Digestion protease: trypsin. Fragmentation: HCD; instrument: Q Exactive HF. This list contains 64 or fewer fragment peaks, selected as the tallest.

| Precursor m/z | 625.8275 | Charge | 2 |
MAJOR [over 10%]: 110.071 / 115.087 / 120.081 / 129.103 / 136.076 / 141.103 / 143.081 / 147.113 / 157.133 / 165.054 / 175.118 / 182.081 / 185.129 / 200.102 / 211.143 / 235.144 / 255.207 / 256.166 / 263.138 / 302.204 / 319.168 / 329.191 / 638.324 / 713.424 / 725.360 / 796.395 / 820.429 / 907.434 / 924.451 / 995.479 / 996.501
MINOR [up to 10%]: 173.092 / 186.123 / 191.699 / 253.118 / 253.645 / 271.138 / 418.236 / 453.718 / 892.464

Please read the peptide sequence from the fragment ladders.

Precursor m/z 625.8275, charge 2+, neutral mass 1249.640 Da.

Stepping through the y ions from the C-terminus, beginning from water plus a proton (19.018):
y1 175.118: +156.100 = R
y3 319.168: +144.050 = tentatively G + S, order unknown
y4 418.236: +99.068 = V
y6 638.324: +220.088 = tentatively G + Y, order unknown
y7 725.360: +87.036 = S
y8 796.395: +71.035 = A
y9 924.451: +128.056 = Q
y10 995.479: +71.028 = A
MH+ minus the last y ion: 255.17 = tentatively R + V, order unknown

The b series is read from the N-terminus and starts from a proton (1.007):
b2 143.081: +142.074 = tentatively A + A
b3 256.166: +113.085 = L/I

Combined: [142.074]LAQAS[220.088]V[144.050]R. These steps give only the mass of each gap. I and L are not distinguished.

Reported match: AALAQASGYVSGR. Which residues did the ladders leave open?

The gap of 142.074 is AA, calculated 142.074.
The gap of 220.088 is GY, calculated 220.085.
The gap of 144.050 is SG, calculated 144.053.
Peptide mass: 1249.641 Da (calculated).

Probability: 0.99
Annotated peaks: 115.09 = a2, 136.08 = Y immonium, 143.08 = b2, 157.13 = int. AL-CO, 175.12 = y1, 185.13 = int. AL, 200.10 = int. AQ, 235.14 = int. YV-CO, 256.17 = b3, 263.14 = int. YV, 271.14 = int. AQA, 319.17 = y3, 418.24 = y4, 453.72 = y9-H2O^2, 638.32 = y6, 725.36 = y7, 796.40 = y8, 907.43 = y9-NH3, 924.45 = y9, 995.48 = y10